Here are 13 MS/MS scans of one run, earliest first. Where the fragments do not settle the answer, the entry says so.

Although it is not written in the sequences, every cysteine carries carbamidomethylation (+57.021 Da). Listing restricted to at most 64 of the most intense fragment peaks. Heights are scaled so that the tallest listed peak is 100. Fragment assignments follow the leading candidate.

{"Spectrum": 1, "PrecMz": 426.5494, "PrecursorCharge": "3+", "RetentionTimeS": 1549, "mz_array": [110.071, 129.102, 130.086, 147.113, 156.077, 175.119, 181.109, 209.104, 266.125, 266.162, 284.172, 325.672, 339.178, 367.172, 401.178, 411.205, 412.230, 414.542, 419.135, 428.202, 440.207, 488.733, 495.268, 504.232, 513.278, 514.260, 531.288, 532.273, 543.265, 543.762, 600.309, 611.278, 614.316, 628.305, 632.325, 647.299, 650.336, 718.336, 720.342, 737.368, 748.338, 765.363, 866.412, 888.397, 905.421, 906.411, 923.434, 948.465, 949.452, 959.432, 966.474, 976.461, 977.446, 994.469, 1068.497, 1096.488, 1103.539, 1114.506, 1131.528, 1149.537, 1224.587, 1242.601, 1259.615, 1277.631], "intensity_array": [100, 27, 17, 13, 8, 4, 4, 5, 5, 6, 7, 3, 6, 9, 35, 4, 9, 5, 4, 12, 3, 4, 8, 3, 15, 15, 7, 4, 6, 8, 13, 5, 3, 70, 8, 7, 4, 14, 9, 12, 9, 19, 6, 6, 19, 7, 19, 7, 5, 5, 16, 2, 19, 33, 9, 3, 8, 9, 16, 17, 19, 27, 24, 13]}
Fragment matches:
  147.113 y1 +K
  284.172 y2 +H
  412.230 y4 +GA
  513.278 y5 +T
  650.336 y6 +H
  325.672 y6^2
  401.178 b3 +RED
  514.260 b4 +L
  628.305 b5 +N
  765.363 b6 +H
  866.412 b7 +T
  923.434 b8 +G
  994.469 b9 +A
  1131.528 b10 +H
  129.102 y1-H2O
  130.086 y1-NH3
  266.162 y2-H2O
  495.268 y5-H2O
  632.325 y6-H2O
  611.278 b5-NH3
  748.338 b6-NH3
  905.421 b8-H2O
  906.411 b8-NH3
  976.461 b9-H2O
  977.446 b9-NH3
  488.733 b9-H2O^2
  1114.506 b10-NH3
  600.309 a5
  737.368 a6
  966.474 a9
  1103.539 a10
  1277.631 prec
  181.109 int AH-CO
  209.104 int AH
  266.125 int GAH
  367.172 int HTGA
  110.071 imm(H)
ID: REDLNHTGAHK
Certainty: 99%
PTMs: none; Chemical formula: C52H84N20O18; Intensity explained: 72%; Observed mass: 1276.626 Da

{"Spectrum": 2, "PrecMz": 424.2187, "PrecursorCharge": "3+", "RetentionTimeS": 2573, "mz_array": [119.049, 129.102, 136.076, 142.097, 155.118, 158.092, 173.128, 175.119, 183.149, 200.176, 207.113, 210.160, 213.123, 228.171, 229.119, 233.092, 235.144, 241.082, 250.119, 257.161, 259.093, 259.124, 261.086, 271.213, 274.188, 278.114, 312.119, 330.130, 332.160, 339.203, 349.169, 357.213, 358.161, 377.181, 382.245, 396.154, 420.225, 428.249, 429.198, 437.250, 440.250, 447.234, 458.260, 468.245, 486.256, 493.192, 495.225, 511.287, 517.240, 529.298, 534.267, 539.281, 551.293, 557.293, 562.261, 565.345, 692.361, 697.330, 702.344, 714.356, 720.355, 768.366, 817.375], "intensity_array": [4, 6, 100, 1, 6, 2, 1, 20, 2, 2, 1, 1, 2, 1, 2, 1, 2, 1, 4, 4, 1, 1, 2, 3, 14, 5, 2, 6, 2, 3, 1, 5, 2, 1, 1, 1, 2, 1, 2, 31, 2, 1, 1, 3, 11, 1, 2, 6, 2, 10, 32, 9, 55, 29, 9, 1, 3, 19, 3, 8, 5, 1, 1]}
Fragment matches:
  175.119 y1 +R
  274.188 y2 +V
  437.250 y3 +Y
  551.293 y4 +N
  714.356 y5 +Y
  228.171 b2 +KV
  357.213 b3 +E
  486.256 b4 +E
  557.293 b5 +A
  720.355 b6 +Y
  158.092 y1-NH3
  257.161 y2-NH3
  420.225 y3-NH3
  534.267 y4-NH3
  697.330 y5-NH3
  349.169 y5-NH3^2
  768.366 y6-NH3
  210.160 b2-H2O
  339.203 b3-H2O
  468.245 b4-H2O
  539.281 b5-H2O
  702.344 b6-H2O
  817.375 b7-NH3
  200.176 a2
  458.260 a4
  529.298 a5
  692.361 a6
  229.119 int VE
  241.082 int EE-H2O
  250.119 int YN-CO
  259.093 int EE
  278.114 int YN
  312.119 int EEA-H2O
  330.130 int EEA
  358.161 int VEE
  377.181 int NYV
  429.198 int VEEA
  493.192 int EEAY
  136.076 imm(Y)
ID: KVEEAYNYVR
Certainty: 99%
PTMs: none; Chemical formula: C57H87N15O18; Intensity explained: 86%; Observed mass: 1269.634 Da

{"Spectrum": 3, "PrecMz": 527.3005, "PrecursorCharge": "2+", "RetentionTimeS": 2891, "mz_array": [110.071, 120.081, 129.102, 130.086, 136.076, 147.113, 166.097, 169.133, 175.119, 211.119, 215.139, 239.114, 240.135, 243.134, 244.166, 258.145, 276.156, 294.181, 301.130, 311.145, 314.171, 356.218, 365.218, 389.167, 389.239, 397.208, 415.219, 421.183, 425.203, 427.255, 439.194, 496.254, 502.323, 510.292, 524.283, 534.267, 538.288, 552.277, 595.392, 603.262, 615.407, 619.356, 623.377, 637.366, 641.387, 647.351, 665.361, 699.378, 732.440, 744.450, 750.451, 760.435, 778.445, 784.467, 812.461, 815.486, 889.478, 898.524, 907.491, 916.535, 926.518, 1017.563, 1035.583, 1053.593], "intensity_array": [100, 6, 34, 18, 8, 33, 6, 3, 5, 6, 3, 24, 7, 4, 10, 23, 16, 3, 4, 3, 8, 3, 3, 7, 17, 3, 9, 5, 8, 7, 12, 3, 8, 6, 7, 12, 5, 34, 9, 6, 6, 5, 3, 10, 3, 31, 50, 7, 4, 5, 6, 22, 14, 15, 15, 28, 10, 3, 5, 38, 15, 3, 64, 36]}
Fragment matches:
  147.113 y1 +K
  276.156 y2 +E
  389.239 y3 +L
  502.323 y4 +L
  615.407 y5 +L
  744.450 y6 +E
  815.486 y7 +A
  916.535 y8 +T
  239.114 b2 +HT
  439.194 b4 +AE
  552.277 b5 +L
  665.361 b6 +L
  778.445 b7 +L
  907.491 b8 +E
  129.102 y1-H2O
  130.086 y1-NH3
  258.145 y2-H2O
  898.524 y8-H2O
  421.183 b4-H2O
  534.267 b5-H2O
  647.351 b6-H2O
  760.435 b7-H2O
  889.478 b8-H2O
  211.119 a2
  524.283 a5
  637.366 a6
  750.451 a7
  1053.593 prec
  215.139 int EL-CO
  243.134 int EL
  314.171 int AEL
  356.218 int ELL
  415.219 int TAEL
  427.255 int AELL
  110.071 imm(H)
ID: HTAELLLEK
Certainty: 99%
PTMs: none; Chemical formula: C47H80N12O15; Intensity explained: 73%; Observed mass: 1052.586 Da

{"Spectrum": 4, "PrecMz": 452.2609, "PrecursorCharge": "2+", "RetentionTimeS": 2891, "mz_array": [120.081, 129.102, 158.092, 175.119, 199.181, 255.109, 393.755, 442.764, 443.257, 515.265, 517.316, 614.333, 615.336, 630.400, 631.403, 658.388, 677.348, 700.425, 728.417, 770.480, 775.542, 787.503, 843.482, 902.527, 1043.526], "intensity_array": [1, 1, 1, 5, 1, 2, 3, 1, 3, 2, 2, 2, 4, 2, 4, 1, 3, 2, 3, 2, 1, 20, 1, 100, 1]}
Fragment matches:
  677.348 y7
  129.102 y1-H2O
  199.181 a2
  443.257 prec-H2O^2
ID: LLGSIADSK
Certainty: 60%
Observed mass: 902.507 Da

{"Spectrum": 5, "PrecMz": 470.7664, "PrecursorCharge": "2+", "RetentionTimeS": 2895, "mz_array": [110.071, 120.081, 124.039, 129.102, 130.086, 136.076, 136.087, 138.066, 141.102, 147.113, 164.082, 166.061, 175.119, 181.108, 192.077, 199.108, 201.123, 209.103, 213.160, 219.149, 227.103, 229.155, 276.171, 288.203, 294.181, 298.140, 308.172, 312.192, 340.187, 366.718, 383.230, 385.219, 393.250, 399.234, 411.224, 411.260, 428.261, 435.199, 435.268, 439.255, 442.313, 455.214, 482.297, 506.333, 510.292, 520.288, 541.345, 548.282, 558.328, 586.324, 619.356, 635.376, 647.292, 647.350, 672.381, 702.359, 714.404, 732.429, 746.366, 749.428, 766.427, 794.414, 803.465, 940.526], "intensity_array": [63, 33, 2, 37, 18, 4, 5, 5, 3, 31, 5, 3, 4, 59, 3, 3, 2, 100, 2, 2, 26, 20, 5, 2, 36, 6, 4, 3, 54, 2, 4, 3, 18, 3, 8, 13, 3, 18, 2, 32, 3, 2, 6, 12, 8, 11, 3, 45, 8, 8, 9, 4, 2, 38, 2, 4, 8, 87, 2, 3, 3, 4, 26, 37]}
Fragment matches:
  147.113 y1 +K
  294.181 y2 +F
  393.250 y3 +V
  506.333 y4 +I
  635.376 y5 +E
  732.429 y6 +P
  366.718 y6^2
  803.465 y7 +A
  209.103 b2 +HA
  435.199 b4 +PE
  548.282 b5 +I
  647.350 b6 +V
  794.414 b7 +F
  129.102 y1-H2O
  130.086 y1-NH3
  276.171 y2-H2O
  181.108 a2
  520.288 a5
  619.356 a6
  766.427 a7
  940.526 prec
  199.108 int PE-CO
  213.160 int IV
  227.103 int PE
  298.140 int APE
  340.187 int PEI
  411.224 int APEI
  439.255 int PEIV
  586.324 int PEIVF
  110.071 imm(H)
  120.081 imm(F)
ID: HAPEIVFK
Certainty: 99%
PTMs: none; Chemical formula: C45H69N11O11; Intensity explained: 85%; Observed mass: 939.518 Da

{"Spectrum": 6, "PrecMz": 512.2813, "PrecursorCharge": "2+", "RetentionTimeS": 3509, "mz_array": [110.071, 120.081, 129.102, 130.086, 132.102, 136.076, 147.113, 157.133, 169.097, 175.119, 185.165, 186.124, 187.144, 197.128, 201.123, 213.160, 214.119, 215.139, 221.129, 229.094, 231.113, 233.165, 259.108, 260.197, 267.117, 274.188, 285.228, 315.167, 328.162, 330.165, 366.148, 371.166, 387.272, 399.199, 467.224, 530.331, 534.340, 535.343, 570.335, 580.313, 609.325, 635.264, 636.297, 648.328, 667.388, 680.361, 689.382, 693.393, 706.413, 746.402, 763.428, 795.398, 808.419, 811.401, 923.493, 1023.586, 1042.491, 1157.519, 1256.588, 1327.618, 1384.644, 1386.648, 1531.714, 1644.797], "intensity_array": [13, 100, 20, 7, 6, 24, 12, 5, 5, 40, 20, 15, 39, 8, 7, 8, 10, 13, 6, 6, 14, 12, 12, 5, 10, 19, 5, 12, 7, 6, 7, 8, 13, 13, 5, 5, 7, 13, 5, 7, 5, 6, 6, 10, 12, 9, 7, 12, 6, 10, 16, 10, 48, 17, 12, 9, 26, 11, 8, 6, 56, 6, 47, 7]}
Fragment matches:
  147.113 y1 +K
  609.325 y5
  680.361 y6 +A
  811.401 y7 +M
  213.160 b2 +VL
  129.102 y1-H2O
  130.086 y1-NH3
  186.124 y2-H2O
  315.167 y3-H2O
  185.165 a2
  136.076 imm(Y)
ID: VLMAYLEGK
Certainty: 90%
PTMs: none; Chemical formula: C47H78N10O13S; Intensity explained: 16%; Observed mass: 1022.548 Da

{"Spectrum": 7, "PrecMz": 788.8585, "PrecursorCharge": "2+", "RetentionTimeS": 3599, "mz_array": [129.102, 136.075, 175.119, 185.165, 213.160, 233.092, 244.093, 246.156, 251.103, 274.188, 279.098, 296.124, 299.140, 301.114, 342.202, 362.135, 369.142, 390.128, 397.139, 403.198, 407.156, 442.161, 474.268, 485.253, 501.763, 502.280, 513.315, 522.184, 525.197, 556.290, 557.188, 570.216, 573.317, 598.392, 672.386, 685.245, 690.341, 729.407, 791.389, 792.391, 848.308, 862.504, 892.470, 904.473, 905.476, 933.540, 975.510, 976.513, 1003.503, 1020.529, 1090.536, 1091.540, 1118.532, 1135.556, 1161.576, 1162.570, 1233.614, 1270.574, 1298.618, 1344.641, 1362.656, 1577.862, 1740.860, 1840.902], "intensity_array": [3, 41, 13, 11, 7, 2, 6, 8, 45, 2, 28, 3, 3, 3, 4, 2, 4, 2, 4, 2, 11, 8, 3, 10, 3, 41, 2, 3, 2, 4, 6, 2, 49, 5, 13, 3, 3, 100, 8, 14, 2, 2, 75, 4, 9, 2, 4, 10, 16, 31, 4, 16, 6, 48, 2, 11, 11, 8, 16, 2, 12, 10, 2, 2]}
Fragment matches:
  175.119 y1 +R
  274.188 y2 +V
  502.280 y4 +PM
  573.317 y5 +A
  672.386 y6 +V
  729.407 y7 +G
  892.470 y8 +Y
  1020.529 y9 +Q
  1135.556 y10 +D
  1298.618 y11 +Y
  279.098 b2 +DY
  442.161 b3 +Y
  557.188 b4 +D
  685.245 b5 +Q
  848.308 b6 +Y
  485.253 y4-NH3
  556.290 y5-NH3
  1003.503 y9-NH3
  1118.532 y10-NH3
  251.103 a2
  244.093 int DQ
  407.156 int YDQ
  570.216 int YYDQ
  136.075 imm(Y)
ID: DYYDQYGVAPMVR
Certainty: 99%
PTMs: none; Chemical formula: C71H101N17O22S; Intensity explained: 73%; Observed mass: 1575.702 Da
Probably mixed in: LVEAADAITTDLDAR [z=2] - b2 213.160, y2 246.156, b3 342.202, y4 474.268, y6 690.341, y7 791.389, y8 904.473, y9 975.510, y10 1090.536, y11 1161.576

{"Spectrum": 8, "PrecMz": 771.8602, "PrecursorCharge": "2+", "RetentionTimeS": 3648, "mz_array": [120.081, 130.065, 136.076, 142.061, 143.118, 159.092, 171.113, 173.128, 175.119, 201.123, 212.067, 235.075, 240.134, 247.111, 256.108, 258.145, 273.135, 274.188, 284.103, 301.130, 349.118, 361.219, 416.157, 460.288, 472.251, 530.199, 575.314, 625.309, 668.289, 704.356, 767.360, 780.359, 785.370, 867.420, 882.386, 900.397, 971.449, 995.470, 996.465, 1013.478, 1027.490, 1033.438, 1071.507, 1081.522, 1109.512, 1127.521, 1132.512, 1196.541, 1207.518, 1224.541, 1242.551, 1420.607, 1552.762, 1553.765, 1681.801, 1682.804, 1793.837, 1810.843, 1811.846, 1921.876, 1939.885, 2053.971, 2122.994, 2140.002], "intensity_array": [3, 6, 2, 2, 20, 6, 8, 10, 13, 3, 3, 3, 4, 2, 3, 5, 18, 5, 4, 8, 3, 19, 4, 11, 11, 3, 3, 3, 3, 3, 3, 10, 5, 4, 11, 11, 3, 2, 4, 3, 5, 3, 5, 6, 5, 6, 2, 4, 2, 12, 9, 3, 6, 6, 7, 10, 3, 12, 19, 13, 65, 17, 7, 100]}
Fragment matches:
  780.359 y6
  1081.522 y9 +TTV
  235.075 b2 +SM[+15.9949]
  349.118 b3 +N
  258.145 y2-H2O
  971.449 b9-H2O
  120.081 imm(F)
ID: SM[+15.9949]NITTVPEMFEK
Certainty: 90%
PTMs: oxidation on M2; Chemical formula: C66H107N15O23S2; Intensity explained: 5%; Observed mass: 1541.706 Da
Probably mixed in: AVSIEEESLRAEEYEDALTR [z=3] - b2 171.113, y1 175.119, y4 460.288, y5 575.314, y6 704.356, y7 867.420, y8 996.465, y10 1196.541, y13 1552.762, y14 1681.801, y15 1810.843, b17 1921.876, y16 1939.885, y18 2140.002

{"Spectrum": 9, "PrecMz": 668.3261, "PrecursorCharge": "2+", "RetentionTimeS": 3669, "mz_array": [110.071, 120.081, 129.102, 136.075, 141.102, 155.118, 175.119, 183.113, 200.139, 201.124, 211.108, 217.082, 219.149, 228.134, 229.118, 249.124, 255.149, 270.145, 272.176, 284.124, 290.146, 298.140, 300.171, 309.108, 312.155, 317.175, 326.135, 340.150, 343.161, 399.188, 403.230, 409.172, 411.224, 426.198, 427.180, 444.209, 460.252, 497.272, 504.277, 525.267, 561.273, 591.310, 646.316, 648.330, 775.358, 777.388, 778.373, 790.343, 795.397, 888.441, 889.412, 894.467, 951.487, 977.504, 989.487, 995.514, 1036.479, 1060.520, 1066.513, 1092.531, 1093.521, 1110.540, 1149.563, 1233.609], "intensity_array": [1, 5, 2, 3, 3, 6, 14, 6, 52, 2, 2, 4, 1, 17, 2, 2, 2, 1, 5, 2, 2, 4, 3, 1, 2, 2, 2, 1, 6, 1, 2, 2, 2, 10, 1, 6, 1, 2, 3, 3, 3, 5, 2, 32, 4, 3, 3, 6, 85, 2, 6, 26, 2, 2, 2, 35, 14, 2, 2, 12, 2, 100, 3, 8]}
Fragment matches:
  175.119 y1 +R
  561.273 y5
  790.343 y7 +ND
  1036.479 y9 +FV
  1149.563 y10 +L
  300.171 b2 +WL
  889.412 b7
  272.176 a2
  120.081 imm(F)
ID: WLFVNDNANSR
Certainty: 90%
PTMs: none; Chemical formula: C59H86N18O18; Intensity explained: 11%; Observed mass: 1334.638 Da

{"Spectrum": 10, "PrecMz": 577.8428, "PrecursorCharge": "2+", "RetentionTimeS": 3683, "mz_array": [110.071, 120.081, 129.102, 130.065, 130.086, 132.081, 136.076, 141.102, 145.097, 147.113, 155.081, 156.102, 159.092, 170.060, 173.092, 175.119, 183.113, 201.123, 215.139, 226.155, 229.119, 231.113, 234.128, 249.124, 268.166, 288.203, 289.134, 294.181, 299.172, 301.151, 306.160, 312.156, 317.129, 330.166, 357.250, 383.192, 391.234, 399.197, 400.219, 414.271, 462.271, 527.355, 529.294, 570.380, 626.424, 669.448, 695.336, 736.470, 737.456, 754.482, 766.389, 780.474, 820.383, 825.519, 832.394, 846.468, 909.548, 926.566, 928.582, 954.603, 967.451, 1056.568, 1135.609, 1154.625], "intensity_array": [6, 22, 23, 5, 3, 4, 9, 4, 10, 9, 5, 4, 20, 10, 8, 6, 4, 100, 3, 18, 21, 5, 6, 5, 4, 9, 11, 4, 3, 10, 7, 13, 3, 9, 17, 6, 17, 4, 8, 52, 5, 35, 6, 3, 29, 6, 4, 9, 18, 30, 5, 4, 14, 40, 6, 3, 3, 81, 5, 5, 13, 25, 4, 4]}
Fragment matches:
  147.113 y1 +K
  357.250 y3 +PL
  414.271 y4 +G
  527.355 y5 +I
  626.424 y6 +V
  754.482 y7 +Q
  825.519 y8 +A
  926.566 y9 +T
  229.119 b2 +DI
  330.166 b3 +T
  129.102 y1-H2O
  130.086 y1-NH3
  737.456 y7-NH3
  909.548 y9-NH3
  312.156 b3-H2O
  383.192 b4-H2O
  201.123 a2
  145.097 int TA-CO
  155.081 int GP
  173.092 int TA
  215.139 int IT
  268.166 int IGP
  299.172 int AQV
  301.151 int TAQ
  400.219 int TAQV
ID: DITAQVIGPLK
Certainty: 99%
PTMs: none; Chemical formula: C52H91N13O16; Intensity explained: 64%; Observed mass: 1153.671 Da
Probably mixed in: WFNEDAPKF [z=2] - y2 294.181, y3 391.234, y4 462.271, y7 820.383, y8 967.451

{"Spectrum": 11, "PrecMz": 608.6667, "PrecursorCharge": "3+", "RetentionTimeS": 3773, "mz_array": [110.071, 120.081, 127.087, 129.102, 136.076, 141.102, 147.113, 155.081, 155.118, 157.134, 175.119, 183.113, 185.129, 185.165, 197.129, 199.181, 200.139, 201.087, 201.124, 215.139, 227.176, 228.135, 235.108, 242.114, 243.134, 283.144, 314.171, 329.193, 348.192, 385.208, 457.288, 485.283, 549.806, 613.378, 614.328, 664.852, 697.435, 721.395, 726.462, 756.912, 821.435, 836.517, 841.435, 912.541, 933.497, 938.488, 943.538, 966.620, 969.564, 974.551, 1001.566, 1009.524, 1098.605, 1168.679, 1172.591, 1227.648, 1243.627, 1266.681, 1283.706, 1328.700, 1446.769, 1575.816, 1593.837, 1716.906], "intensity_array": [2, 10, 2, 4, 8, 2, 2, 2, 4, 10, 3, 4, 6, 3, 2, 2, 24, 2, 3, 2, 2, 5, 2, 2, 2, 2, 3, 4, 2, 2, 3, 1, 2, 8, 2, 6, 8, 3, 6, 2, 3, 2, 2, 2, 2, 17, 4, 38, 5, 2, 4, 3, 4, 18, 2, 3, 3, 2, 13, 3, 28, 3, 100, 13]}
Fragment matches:
  147.113 y1 +K
  841.435 y7
  938.488 y8 +P
  1009.524 y9 +A
  1172.591 y10 +Y
  1243.627 y11 +A
  155.081 b2 +GP
  242.114 b3 +S
  129.102 y1-H2O
  127.087 a2
  110.071 imm(H)
  136.076 imm(Y)
ID: GPSIIIAYAPCINHGLK
Certainty: 90%
PTMs: only the fixed ones; Chemical formula: C83H134N22O22S; Intensity explained: 11%; Observed mass: 1822.978 Da
Probably mixed in: AIEALTEEGWLGVKPGR [z=3] - y1 175.119, b2 185.129, b3 314.171, y3 329.193, b4 385.208, y4 457.288, y6 613.378, y7 726.462, y8 912.541, y9 969.564, y10 1098.605, y11 1227.648, y12 1328.700

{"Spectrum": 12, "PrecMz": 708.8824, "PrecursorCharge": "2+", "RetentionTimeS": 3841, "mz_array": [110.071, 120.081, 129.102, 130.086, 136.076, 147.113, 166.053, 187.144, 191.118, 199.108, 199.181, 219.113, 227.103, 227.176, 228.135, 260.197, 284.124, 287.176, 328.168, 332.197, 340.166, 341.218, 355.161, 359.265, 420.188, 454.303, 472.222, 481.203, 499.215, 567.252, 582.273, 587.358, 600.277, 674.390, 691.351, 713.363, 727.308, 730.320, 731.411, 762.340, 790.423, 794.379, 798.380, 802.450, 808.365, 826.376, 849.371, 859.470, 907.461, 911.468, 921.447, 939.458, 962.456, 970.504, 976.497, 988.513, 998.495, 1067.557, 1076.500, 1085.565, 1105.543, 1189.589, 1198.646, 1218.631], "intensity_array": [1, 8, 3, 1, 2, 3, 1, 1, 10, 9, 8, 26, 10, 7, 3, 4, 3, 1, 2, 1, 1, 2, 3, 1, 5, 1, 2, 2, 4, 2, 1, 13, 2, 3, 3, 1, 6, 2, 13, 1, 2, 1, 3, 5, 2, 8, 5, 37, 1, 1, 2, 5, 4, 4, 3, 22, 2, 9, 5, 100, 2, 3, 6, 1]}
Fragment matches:
  147.113 y1 +K
  260.197 y2 +L
  359.265 y3 +V
  587.358 y5 +PM
  674.390 y6 +S
  731.411 y7 +G
  802.450 y8 +A
  859.470 y9 +G
  988.513 y10 +E
  1085.565 y11 +P
  1198.646 y12 +L
  219.113 b2 +FA
  332.197 b3 +L
  129.102 y1-H2O
  130.086 y1-NH3
  970.504 y10-H2O
  1067.557 y11-H2O
  191.118 a2
  199.108 int PE-CO
  227.103 int PE
  284.124 int PEG
  328.168 int PMV
  355.161 int PEGA
  499.215 int PEGAGS
  120.081 imm(F)
ID: FALPEGAGSPMVLK
Certainty: 99%
PTMs: none; Chemical formula: C65H105N15O18S; Intensity explained: 73%; Observed mass: 1415.750 Da

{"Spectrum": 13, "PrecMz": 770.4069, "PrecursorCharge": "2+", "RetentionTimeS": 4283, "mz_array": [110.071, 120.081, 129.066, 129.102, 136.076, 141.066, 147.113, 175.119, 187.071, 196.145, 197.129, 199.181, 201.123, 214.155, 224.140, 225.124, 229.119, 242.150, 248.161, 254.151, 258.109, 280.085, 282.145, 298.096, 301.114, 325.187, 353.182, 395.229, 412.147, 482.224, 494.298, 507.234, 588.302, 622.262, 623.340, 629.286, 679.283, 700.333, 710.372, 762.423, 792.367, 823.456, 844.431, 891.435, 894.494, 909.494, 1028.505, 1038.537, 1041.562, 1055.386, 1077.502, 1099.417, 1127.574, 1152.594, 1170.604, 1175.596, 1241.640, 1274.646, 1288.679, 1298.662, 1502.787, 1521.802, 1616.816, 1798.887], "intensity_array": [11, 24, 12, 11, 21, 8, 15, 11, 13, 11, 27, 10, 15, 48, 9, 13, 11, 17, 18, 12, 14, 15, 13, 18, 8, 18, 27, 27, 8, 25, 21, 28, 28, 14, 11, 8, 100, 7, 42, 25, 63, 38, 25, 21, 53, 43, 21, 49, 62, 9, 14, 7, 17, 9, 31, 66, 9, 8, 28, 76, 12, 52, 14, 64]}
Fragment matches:
  147.113 y1 +K
  248.161 y2 +T
  395.229 y3 +F
  494.298 y4 +V
  623.340 y5 +E
  710.372 y6 +S
  823.456 y7 +L
  894.494 y8 +A
  1041.562 y9 +F
  1170.604 y10 +E
  1241.640 y11 +A
  1298.662 y12 +G
  242.150 b2 +QL
  129.102 y1-H2O
  1152.594 y10-H2O
  224.140 b2-H2O
  225.124 b2-NH3
  282.145 b3-NH3
  353.182 b4-NH3
  482.224 b5-NH3
  700.333 b7-NH3
  1028.505 b10-H2O
  1127.574 b11-H2O
  1274.646 b12-H2O
  214.155 a2
  129.066 int GA
  201.123 int LS
  229.119 int EV
  258.109 int GAE
  120.081 imm(F)
ID: QLGAEFALSEVFTK
Certainty: 99%
PTMs: none; Chemical formula: C71H110N16O22; Intensity explained: 45%; Observed mass: 1538.799 Da

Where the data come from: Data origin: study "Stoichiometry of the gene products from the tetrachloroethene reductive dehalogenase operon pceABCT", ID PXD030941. The digesting enzyme was trypsin. Instrument = Orbitrap Exploris 480.